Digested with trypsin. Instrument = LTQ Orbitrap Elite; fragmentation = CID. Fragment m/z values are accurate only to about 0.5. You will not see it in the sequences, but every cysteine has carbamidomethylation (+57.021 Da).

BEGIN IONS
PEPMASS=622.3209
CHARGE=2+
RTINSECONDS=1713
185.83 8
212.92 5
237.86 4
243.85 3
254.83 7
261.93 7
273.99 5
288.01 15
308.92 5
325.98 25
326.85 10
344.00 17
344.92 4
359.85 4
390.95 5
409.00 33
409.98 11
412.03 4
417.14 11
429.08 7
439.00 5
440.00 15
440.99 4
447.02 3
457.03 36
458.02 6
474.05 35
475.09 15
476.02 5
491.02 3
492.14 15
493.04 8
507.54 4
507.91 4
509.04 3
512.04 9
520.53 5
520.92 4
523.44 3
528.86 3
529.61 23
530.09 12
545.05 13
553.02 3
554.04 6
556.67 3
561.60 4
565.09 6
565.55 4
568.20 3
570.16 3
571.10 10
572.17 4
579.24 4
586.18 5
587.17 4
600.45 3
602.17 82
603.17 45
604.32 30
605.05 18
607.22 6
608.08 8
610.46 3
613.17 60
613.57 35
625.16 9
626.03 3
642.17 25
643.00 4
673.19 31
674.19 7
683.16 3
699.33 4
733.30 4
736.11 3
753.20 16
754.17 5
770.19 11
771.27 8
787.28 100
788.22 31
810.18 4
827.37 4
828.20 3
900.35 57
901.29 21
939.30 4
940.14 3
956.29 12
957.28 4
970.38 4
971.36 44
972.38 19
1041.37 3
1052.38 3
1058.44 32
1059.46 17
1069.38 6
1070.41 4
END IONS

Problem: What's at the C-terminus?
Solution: Arginine [R].

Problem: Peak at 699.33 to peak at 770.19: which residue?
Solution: The interval measures 70.86 and matches alanine (A), residue mass 71.04.

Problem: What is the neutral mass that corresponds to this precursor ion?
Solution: 1242.627 Da = 2 × (m/z − 1.00728).

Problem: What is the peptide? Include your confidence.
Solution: NASAINAGAGEIR (prob. 99%)

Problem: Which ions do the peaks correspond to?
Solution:
ion	m/z
y2	288.01
y3	417.14
y4	474.05
y5	545.05
y6	602.17
y7	673.19
y8	787.28
y9	900.35
y10	971.36
y11	1058.44
y11^2+	529.61
b4	344.00
b5	457.03
b6	571.10
b7	642.17
b8	699.33
b9	770.19
b10	827.37
b11	956.29
b12	1069.38
b4-H2O	325.98
b5-H2O	439.00
b5-NH3	440.00
b6-NH3	554.04
b7-NH3	625.16
b9-NH3	753.20
b10-NH3	810.18
b11-NH3	939.30
b12-NH3	1052.38
a5	429.08
precursor-H2O^2+	613.17
b5-NH3 isotope	440.99
b5 isotope	458.02
b6 isotope	572.17
b7-NH3 isotope	626.03
b7 isotope	643.00
y7 isotope	674.19
b9-NH3 isotope	754.17
y8 isotope	788.22
y9 isotope	901.29
b11 isotope	957.28
y10 isotope	972.38
y11 isotope	1059.46
b12 isotope	1070.41

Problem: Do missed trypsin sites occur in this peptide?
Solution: The peptide contains none.

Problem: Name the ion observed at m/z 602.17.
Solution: That peak, m/z 602.17, is y6: the last 6 residues (GAGEIR), charge 1+.

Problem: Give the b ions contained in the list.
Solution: b4, b5, b6, b7, b8, b9, b10, b11 and b12.

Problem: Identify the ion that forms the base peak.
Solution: Assignment for m/z 787.28: y8, i.e. the last 8 residues (NAGAGEIR), charge 1+.